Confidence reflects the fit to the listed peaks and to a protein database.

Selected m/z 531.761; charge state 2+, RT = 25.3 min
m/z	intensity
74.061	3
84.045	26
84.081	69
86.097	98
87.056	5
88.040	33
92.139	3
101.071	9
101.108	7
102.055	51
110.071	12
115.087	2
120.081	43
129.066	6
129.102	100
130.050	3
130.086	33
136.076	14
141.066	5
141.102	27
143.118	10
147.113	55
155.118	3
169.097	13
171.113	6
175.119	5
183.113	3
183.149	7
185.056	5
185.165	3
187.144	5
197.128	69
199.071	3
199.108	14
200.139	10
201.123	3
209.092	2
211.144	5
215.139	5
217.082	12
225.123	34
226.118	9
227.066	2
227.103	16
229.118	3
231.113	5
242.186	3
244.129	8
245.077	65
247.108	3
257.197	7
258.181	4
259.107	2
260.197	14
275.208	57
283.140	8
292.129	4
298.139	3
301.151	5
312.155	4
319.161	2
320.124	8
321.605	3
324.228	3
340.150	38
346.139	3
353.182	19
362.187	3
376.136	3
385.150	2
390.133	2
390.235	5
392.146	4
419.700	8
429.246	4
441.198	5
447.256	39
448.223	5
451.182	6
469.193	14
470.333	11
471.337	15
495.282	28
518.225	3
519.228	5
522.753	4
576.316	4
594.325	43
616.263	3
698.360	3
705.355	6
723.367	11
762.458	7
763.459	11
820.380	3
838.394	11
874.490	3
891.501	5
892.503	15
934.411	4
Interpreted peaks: a1 (84.045), imm(K-NH3) (84.081), imm(L/I) (86.097), imm(D) (88.040), imm(Q) (101.071), imm(K) (101.108), imm(E) (102.055), imm(F) (120.081), y1-H2O (129.102), y1-NH3 (130.086), y1 (147.113), a2 (197.128), int(LD-CO) (201.123), int(DE-CO) (217.082), b2 (225.123), int(DE-H2O) (227.066), int(LD) (229.118), int(DK) (244.129), int(DE) (245.077), y2-H2O (257.197), y2-NH3 (258.181), y2 (275.208), int(GDK) (301.151), a3 (312.155), int(FGD) (320.124), b3 (340.150), y6-H2O^2+ (353.182), y6^2+ (362.187), y3 (390.235), int(DEF) (392.146), y7^2+ (419.700), y4-H2O (429.246), a4 (441.198), y4 (447.256), b4-H2O (451.182), b4 (469.193), parent-H2O^2+ (522.753), y5-H2O (576.316), y5 (594.325), b5 (616.263), y6-H2O (705.355), y6 (723.367), y7-H2O (820.380), y7 (838.394)
Best match: [-17.0265]-QLDEFGDKK
Estimated confidence: 0.99
Formula: C47H71N11O17
Calculated mass: 1061.5029 Da
Intensity explained: 73%
Bonds covered: 7 of 8
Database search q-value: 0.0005
From protein: Phosphoglucomutase (Cthe_1265, A3DEW8)
Organism: Acetivibrio thermocellus

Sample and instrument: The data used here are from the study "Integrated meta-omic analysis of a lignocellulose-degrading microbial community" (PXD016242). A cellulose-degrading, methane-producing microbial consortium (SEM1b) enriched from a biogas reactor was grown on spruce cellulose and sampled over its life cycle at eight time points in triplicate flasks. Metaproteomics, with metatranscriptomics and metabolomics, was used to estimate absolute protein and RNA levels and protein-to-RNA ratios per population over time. Sample conditions: organism: SEM1b microbial consortium (Ruminiclostridium thermocellum, Coprothermobacter proteolyticus, Methanothermobacter thermautotrophicus and others); material: cells from culture; medium: spruce cellulose medium; time: 23 h. Proteins were proteolysed with trypsin. The mass spectrometer used was Q Exactive, with HCD as the fragmentation method.